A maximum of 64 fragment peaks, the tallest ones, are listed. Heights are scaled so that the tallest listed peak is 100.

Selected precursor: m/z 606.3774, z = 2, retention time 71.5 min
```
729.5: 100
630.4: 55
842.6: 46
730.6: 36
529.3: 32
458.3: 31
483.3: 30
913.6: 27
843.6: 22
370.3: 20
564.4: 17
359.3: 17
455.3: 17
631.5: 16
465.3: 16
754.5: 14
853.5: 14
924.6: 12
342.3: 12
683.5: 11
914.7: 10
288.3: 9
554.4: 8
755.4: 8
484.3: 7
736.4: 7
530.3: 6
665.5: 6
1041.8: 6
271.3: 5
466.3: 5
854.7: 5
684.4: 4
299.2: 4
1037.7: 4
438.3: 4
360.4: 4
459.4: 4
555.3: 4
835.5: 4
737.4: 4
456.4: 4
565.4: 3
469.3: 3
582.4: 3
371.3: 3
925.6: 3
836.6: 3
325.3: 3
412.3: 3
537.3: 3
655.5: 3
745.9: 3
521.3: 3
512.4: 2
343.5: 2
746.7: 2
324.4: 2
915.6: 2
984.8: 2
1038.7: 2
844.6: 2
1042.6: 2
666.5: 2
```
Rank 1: GLGAAIVTAVALR (prob. 0.99)
Modified residues: none | Theoretical neutral mass: 1210.7398 Da | Error: +0.4 ppm | Share of listed intensity explained: 93% | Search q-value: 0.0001 | Observed mass: 1210.740 Da | Order taken from the database: G1-L2
Peak annotations:
m/z 288.3: y2
m/z 299.2: b4
m/z 342.3: a5 or y3-NH3
m/z 359.3: y3
m/z 360.4: y3 M+1
m/z 370.3: b5
m/z 371.3: b5 M+1
m/z 455.3: a6
m/z 458.3: y4
m/z 459.4: y4 M+1
m/z 465.3: b6-H2O
m/z 466.3: b6-H2O M+1
m/z 483.3: b6
m/z 484.3: b6 M+1
m/z 521.3: y11 2+
m/z 529.3: y5
m/z 530.3: y5 M+1
m/z 554.4: a7
m/z 564.4: b7-H2O
m/z 565.4: b7-H2O M+1
m/z 582.4: b7
m/z 630.4: y6
m/z 631.5: y6 M+1
m/z 665.5: b8-H2O
m/z 666.5: b8-H2O M+1
m/z 683.5: b8
m/z 684.4: b8 M+1
m/z 729.5: y7
m/z 730.6: y7 M+1
m/z 736.4: b9-H2O
m/z 737.4: b9-H2O M+1
m/z 754.5: b9
m/z 755.4: b9 M+1
m/z 835.5: b10-H2O
m/z 842.6: y8
m/z 843.6: y8 M+1
m/z 853.5: b10
m/z 854.7: b10 M+1
m/z 913.6: y9
m/z 914.7: y9 M+1
m/z 924.6: b11
m/z 925.6: b11 M+1
m/z 984.8: y10
m/z 1037.7: b12
m/z 1038.7: b12 M+1
m/z 1041.8: y11
m/z 1042.6: y11 M+1

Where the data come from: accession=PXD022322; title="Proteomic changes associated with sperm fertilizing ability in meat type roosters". Biological source: Gallus gallus. Recorded for this sample: material: spermatozoa. The proteins were cleaved with trypsin. Instrument = LTQ Orbitrap Velos. The fragment scans are low resolution (about ±0.5 m/z).